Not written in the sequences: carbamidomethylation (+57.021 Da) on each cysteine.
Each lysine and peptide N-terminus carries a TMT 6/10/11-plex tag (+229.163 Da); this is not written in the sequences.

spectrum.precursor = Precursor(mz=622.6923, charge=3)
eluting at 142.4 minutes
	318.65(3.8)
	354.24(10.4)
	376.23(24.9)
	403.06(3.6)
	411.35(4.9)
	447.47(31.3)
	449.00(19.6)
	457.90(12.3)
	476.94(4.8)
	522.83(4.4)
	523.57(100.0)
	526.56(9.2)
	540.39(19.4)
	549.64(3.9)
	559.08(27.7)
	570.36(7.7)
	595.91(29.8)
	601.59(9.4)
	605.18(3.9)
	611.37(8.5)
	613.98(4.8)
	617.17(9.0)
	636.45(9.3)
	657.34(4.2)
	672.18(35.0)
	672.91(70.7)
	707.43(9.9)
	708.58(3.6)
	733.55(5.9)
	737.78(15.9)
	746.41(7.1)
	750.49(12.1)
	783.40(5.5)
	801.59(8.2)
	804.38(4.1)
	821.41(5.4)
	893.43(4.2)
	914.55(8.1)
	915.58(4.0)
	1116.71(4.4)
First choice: NSILGSIMANIM[Oxidation]K (99%)
Calculated monoisotopic mass: 1865.0520 Da
Mass error: +1.6 ppm
Cleavages seen: 8 of 12
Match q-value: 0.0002
From protein: arginine--tRNA ligase (PAPYR_3916, A0ABQ8UKX4)
Location: 146-158
Neutral mass: 1865.055 Da
Stretches of unproven order: N1-L4, G5-S6
Fragment matches: {"318.65": "y3^2", "376.23": "y1", "411.35": "y5^2", "449.00": "b7-H2O^2", "457.90": "b7^2", "476.94": "y6^2", "523.57": "b8^2 or y2", "559.08": "b9^2", "617.17": "p-H2O^3", "636.45": "y3", "657.34": "b4", "672.18": "b11^2", "733.55": "y4-NH3", "750.49": "y4", "801.59": "b6", "821.41": "y5", "914.55": "b7", "915.58": "b7 iso1", "1116.71": "b9"}

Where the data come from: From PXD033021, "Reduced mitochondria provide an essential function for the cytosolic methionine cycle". Derived from Paratrimastix pyriformis. Conditions of this sample: material: cells; tmt channels: differential centrifugation subcellular fractions (LOPIT). Proteolysis was carried out with trypsin. The mass spectrometer used was Orbitrap Fusion, with CID as the fragmentation method. Fragment m/z values are accurate only to about 0.5.